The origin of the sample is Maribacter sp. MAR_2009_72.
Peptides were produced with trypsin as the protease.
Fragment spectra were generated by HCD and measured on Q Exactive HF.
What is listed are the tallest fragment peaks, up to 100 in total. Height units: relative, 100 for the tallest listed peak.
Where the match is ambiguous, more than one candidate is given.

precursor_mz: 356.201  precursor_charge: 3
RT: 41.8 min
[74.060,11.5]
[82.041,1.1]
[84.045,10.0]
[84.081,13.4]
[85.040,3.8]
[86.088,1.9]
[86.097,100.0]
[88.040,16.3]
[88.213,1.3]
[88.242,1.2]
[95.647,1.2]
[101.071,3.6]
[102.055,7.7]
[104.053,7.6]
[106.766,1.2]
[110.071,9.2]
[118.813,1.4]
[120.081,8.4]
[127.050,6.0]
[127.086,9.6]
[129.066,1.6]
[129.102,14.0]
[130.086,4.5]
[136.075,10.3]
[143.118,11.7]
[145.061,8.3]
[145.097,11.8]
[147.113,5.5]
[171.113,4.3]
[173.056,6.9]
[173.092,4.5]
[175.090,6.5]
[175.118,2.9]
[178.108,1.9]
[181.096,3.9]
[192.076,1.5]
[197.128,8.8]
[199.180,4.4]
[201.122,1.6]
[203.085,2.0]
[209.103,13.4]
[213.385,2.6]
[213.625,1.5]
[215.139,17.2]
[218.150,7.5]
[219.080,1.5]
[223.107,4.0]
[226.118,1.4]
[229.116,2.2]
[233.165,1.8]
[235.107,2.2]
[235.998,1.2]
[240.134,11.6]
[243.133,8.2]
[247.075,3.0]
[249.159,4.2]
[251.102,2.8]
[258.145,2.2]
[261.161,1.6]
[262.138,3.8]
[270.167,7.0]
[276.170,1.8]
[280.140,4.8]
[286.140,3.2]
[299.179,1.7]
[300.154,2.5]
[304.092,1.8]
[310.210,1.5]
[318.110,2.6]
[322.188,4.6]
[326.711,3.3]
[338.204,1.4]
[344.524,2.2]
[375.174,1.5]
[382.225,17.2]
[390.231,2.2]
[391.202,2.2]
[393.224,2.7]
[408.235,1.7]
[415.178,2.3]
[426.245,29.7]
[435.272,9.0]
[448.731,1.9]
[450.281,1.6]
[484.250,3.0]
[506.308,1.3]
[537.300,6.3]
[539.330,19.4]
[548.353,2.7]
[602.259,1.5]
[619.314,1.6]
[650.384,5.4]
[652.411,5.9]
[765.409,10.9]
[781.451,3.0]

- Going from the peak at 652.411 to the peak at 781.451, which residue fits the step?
  The gap amounts to 129.040; the matching residue is glutamate (E) at residue mass 129.043.

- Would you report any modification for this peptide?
  None to report.

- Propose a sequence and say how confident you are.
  {"DGLELIAHAK": "99%"}

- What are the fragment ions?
  - 74.060: y1++
- 84.045: immonium E-H2O
- 84.081: immonium K-NH3
- 86.097: immonium L/I
- 88.040: a1
- 102.055: immonium E
- 110.071: immonium H
- 129.102: y1-H2O
- 130.086: y1-NH3
- 143.118: int. GL-CO
- 145.061: a2
- 147.113: y1
- 171.113: int. GL
- 173.056: b2
- 178.108: y3++
- 201.122: y2-NH3
- 209.103: int. AH
- 213.625: y4++
- 215.139: int. LE-CO
- 218.150: y2
- 243.133: int. LE
- 258.145: a3
- 270.167: y5++
- 280.140: int. AHA
- 286.140: b3
- 300.154: int. GLE
- 322.188: int. IAH
- 326.711: y6++
- 382.225: y7-H2O++
- 393.224: int. IAHA
- 408.235: y4-H2O
- 415.178: b4
- 426.245: y4
- 435.272: int. LIAH
- 539.330: y5
- 652.411: y6
- 781.451: y7